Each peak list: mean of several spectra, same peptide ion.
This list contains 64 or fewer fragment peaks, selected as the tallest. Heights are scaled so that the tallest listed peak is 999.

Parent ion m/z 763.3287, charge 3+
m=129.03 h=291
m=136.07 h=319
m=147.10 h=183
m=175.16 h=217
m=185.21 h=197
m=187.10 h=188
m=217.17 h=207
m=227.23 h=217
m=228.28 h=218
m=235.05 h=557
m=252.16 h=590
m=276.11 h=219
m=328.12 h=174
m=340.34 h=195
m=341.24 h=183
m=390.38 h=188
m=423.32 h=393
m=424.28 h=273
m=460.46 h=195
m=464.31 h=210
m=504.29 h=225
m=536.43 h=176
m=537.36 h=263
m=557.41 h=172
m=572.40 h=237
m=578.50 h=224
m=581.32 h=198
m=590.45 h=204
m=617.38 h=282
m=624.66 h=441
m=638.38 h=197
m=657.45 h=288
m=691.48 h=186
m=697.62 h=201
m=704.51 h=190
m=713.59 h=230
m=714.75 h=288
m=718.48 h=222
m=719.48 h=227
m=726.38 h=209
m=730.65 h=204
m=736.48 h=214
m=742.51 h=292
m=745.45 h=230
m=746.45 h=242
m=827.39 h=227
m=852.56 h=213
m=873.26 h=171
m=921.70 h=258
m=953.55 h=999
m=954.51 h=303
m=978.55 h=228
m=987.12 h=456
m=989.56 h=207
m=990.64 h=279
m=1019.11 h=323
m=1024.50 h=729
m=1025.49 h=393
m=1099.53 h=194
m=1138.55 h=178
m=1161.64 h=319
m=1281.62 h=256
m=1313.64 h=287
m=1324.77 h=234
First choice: NHMSEM(ox)FAYHATMMSNTLR, 55%; alternatively NHM(ox)SEMFAYHATMMSNTLR, 45%
Same sequence; the site is what is uncertain.
Identified fragments (top candidate):
175.16  y1
590.45  y5
852.56  y7
953.55  y8
1024.50  y9
1161.64  y10
1324.77  y11
1019.11  y17(2+)
252.16  b2
746.45  b6
572.40  y5-H2O or y10-H2O(2+)
581.32  y10(2+) or b5-H2O
136.07  Y immonium
954.51  y8 13C
1025.49  y9 13C

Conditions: Sample species: Zea mays. Acquired with HCD fragmentation. Fragment tolerance: 0.5 m/z.